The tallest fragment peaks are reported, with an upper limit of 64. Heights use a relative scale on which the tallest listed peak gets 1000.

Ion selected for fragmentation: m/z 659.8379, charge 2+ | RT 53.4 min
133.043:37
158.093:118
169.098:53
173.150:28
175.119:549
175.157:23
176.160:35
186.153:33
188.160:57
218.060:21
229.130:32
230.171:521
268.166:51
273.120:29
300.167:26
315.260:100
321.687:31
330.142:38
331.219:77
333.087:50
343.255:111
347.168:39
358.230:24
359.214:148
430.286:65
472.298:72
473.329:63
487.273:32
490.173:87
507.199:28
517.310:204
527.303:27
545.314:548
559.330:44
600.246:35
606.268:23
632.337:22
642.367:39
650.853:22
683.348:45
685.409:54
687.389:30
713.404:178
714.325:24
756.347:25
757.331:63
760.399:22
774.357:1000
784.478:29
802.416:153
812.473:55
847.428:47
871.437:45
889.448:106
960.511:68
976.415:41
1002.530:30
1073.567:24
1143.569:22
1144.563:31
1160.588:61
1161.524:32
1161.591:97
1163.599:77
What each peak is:
133.043	imm(C(cam))
158.093	y1-NH3
169.098	int(PA)
175.119	y1
218.060	int(C[+57.0215]G)
230.171	tag ion
268.166	int(PAV)
273.120	y2-NH3
315.260	a1
330.142	y3-NH3
333.087	int(C[+57.0215]GD)
343.255	b1
347.168	y3
430.286	b2
490.173	y4-NH3
507.199	y4
527.303	b3-H2O
545.314	b3
600.246	int(PAVC[+57.0215]GD)
606.268	y5
642.367	b4
685.409	a5
713.404	b5
756.347	y7-H2O
757.331	y7-NH3
774.357	y7
784.478	a6
812.473	b6
976.415	y9
1144.563	b9
Peptide candidates:
* [+229.1629]-LSDPAVC[+57.0215]GDR (confident)
Mods: a TMT 6/10/11-plex tag on the N-terminus and carbamidomethylation on C7 | Monoisotopic mass: 1317.6550 Da | Matched intensity: 69% | Taxon: Mus musculus | Order not fixed by the main ion series: G8-D9
Likely co-fragmented peptide: [+229.1629]-EISQDSLAAR (2+, m/z 659.86): b2 472.298, y5 517.310, b3 559.330, y6 632.337, b4 687.389, y7 760.399, b5 802.416, y8 847.428, b6 889.448, y9 960.511, b7 1002.530, b8 1073.567

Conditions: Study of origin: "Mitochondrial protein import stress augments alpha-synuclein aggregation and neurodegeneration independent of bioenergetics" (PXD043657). Taxonomy: Mus musculus. The protease used was trypsin. Analysis was carried out on Orbitrap Fusion Lumos.